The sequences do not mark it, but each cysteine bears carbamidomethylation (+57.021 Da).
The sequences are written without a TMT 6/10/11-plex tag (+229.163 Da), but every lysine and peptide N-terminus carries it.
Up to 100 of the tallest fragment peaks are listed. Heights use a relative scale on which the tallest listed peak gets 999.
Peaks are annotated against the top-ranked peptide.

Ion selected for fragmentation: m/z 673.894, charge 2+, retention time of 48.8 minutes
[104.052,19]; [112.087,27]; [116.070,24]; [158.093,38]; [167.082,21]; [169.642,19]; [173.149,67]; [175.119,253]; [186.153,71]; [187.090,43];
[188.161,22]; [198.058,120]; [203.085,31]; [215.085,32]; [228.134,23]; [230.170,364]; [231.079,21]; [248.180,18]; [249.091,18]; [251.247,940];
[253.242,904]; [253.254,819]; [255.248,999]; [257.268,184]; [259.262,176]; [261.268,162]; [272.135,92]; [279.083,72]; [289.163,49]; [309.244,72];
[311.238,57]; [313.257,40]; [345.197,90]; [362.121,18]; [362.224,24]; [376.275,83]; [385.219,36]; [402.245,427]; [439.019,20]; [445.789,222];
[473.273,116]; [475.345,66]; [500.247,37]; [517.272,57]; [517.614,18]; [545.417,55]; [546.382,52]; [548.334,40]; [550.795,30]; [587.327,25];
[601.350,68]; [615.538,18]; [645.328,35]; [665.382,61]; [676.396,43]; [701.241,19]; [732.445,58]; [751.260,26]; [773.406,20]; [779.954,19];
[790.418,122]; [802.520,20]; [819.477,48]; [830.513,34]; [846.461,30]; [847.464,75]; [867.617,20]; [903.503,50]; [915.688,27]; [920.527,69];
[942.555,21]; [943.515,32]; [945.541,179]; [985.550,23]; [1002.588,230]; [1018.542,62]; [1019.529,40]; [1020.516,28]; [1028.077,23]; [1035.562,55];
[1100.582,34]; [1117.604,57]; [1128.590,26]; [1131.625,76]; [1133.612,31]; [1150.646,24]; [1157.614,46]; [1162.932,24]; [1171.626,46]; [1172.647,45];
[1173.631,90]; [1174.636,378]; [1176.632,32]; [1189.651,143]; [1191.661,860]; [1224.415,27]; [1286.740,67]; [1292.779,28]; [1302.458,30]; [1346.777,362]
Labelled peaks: 175.12 -> y1, 289.16 -> y2, 402.25 -> y3, 517.27 -> y4, 645.33 -> y5, 1002.59 -> y6, 345.20 -> b1, 830.51 -> b3, 945.54 -> b4, 473.27 -> b4++, 158.09 -> y1-NH3, 272.14 -> y2-NH3, 385.22 -> y3-NH3, 500.25 -> y4-NH3, 802.52 -> a3, 665.38 -> precursor-NH3++, 1346.78 -> precursor, 112.09 -> immonium R-NH3, 230.17 -> intact tag
Proposed sequence: DKQDLNR 0.99
Mods: only the fixed ones
Monoisotopic mass: 1345.7720 Da
Intensity explained: 22%
From protein: Vitellogenin domain-containing protein (MGAL_10B068583, A0A8B6DJL7)
Location: 1439-1445
Measured neutral mass: 1345.773 Da

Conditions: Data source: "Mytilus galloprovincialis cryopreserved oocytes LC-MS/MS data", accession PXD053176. The biological material was derived from Mytilus galloprovincialis. The sample: material: oocytes; multiplexed conditions: seawater control, DMSO 1.5 M, ethylene glycol 1.5 M, each cryoprotectant with flash freezing or monitored slow freezing; fraction: 4. The digestion used trypsin. The mass spectrometer used for acquisition was LTQ Orbitrap Elite.